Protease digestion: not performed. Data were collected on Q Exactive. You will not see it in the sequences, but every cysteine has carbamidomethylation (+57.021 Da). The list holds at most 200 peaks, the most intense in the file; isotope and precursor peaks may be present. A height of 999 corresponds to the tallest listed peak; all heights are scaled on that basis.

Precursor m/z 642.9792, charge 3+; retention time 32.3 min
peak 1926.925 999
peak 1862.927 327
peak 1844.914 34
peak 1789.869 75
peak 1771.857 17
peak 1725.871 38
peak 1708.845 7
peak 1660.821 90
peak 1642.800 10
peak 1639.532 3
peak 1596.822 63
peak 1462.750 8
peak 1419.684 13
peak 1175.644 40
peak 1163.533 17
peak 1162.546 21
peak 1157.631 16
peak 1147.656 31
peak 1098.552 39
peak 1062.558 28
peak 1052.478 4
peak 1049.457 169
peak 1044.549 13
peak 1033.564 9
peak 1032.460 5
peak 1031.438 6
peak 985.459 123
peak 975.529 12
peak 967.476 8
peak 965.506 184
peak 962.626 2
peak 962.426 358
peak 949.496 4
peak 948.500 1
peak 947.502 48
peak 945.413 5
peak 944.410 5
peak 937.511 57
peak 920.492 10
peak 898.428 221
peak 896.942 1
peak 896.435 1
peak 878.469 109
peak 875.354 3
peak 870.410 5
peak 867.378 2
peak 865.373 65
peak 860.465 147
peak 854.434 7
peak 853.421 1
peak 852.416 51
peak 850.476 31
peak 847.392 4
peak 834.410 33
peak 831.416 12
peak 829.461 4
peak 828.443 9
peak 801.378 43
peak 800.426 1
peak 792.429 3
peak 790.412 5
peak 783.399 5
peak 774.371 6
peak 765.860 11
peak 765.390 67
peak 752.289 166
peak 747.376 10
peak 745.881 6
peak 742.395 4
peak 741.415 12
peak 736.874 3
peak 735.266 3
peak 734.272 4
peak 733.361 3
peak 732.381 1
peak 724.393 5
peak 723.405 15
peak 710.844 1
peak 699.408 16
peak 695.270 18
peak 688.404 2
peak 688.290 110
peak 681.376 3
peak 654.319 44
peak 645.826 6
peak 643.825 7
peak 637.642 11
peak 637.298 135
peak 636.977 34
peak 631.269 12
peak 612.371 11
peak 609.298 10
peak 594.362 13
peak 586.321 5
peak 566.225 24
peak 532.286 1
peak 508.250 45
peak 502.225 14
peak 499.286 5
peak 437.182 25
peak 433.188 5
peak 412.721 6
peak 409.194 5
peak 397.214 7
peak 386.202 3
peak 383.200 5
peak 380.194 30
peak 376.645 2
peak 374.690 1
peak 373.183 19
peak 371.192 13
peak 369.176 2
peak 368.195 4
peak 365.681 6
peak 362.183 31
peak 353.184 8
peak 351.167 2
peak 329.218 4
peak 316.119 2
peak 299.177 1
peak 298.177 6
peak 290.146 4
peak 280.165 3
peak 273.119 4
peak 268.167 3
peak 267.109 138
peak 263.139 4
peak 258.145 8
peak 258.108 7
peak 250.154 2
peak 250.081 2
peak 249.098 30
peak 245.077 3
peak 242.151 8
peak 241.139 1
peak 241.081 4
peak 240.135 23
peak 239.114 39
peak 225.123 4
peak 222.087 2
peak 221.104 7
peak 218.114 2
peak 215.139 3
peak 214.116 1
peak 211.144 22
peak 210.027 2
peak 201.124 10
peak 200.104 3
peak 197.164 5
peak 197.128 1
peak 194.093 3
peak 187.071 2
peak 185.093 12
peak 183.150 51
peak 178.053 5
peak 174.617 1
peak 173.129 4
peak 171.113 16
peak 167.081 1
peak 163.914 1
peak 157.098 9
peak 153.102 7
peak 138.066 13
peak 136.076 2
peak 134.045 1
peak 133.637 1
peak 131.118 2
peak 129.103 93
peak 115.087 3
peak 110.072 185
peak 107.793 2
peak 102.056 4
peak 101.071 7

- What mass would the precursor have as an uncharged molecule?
  That works out to 1925.916 Da: (m/z − 1.00728) × 3.

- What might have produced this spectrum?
  HELQEKLSPLGEEM(ox)RD 0.99

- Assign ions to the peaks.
  134.05 y1+, 290.15 y2+, 437.18 y3+, 566.23 y4+, 695.27 y5+, 752.29 y6+, 376.65 y6++, 865.37 y7+, 433.19 y7++, 962.43 y8+, 1049.46 y9+, 1162.55 y10+, 645.83 y11++, 1419.68 y12+, 774.37 y13++, 1660.82 y14+, 1789.87 y15+, 267.11 b2+, 380.19 b3+, 508.25 b4+, 637.30 b5+, 765.39 b6+, 383.20 b6++, 878.47 b7+, 965.51 b8+, 1062.56 b9+, 1175.64 b10+, 745.88 b13++, 273.12 y2-NH3+, 373.18 y3-CH4SO+, 502.23 y4-CH4SO+, 631.27 y5-CH4SO+, 688.29 y6-CH4SO+, 734.27 y6-H2O+, 735.27 y6-NH3+, 801.38 y7-CH4SO+, 898.43 y8-CH4SO+, 944.41 y8-H2O+, 985.46 y9-CH4SO+, 1031.44 y9-H2O+, 765.86 y13-NH3++, 1596.82 y14-CH4SO+, 1642.80 y14-H2O+, 1725.87 y15-CH4SO+, 1771.86 y15-H2O+, 249.10 b2-H2O+, 362.18 b3-H2O+, 747.38 b6-H2O+, 860.47 b7-H2O+, 947.50 b8-H2O+, 1044.55 b9-H2O+, 1157.63 b10-H2O+, 736.87 b13-H2O++, 239.11 a2+, 609.30 a5+, 850.48 a7+, 937.51 a8+, 1147.66 a10+, 636.98 precursor-H2O+++, 1926.93 precursor+, 157.10 int(SP-CO), 167.08 int(SP-H2O), 171.11 int(LG), 173.13 int(LS-CO), 183.15 int(PL-CO), 185.09 int(SP), 187.07 int(GE), 201.12 int(LS), 211.14 int(PL), 240.14 int(EK-H2O), 242.15 int(LQ), 258.11 int(QE), 258.15 int(EK), 268.17 int(PLG), 280.17 int(LSP-H2O), 298.18 int(LSP), 329.22 int(KLS), 353.18 int(ELQ-H2O), 368.20 int(QEK-H2O), 371.19 int(ELQ), 386.20 int(QEK), 499.29 int(LQEK), 101.07 Q immonium, 102.06 E immonium, 110.07 H immonium, 241.14 int(EK-H2O) M+1, 945.41 y8-H2O+ M+1, 948.50 b8-H2O+ M+1

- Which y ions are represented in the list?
  y1, y2, y3, y4, y5, y6, y7, y8, y9, y10, y11, y12, y13, y14 and y15.

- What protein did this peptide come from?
  Apolipoprotein A-I (APOA1, P02647), residues 159 to 174.